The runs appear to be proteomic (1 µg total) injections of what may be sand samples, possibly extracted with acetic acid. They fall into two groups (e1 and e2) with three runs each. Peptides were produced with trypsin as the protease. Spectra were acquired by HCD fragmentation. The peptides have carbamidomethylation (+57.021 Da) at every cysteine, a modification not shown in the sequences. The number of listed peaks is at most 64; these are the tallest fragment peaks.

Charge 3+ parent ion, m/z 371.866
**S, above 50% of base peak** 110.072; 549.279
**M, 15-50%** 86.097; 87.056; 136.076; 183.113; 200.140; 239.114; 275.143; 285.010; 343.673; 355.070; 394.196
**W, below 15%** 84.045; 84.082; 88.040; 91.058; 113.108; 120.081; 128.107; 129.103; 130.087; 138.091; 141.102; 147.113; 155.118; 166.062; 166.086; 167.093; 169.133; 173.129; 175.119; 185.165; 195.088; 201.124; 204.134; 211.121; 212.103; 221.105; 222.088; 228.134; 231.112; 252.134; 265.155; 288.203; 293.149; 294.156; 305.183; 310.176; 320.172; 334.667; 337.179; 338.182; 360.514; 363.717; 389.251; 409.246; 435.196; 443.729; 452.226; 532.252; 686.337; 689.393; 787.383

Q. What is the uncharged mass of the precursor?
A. The neutral mass is 1112.576 Da, from (m/z − 1.00728) × 3.

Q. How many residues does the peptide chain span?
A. The peptide is 9 residues long.

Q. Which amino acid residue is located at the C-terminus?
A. Arginine [R].

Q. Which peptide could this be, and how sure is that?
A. NLVTHPNYR (confidence 99%)

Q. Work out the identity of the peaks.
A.
86.097,imm. L/I
87.056,a1
110.072,imm. H
136.076,imm. Y
173.129,internal-VT-CO
175.119,y1
183.113,internal-VT-H2O
200.140,a2
201.124,internal-VT
211.121,internal-TH-CO
212.103,internal-PN
221.105,internal-TH-H2O
228.134,b2
239.114,internal-TH
275.143,y4^2+
310.176,b3-NH3
320.172,y2-H2O
338.182,y2
343.673,y5^2+
394.196,y6^2+
435.196,y3-NH3
443.729,y7^2+
452.226,y3
532.252,y4-NH3
549.279,y4
686.337,y5
787.383,y6

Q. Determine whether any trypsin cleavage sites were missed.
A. No.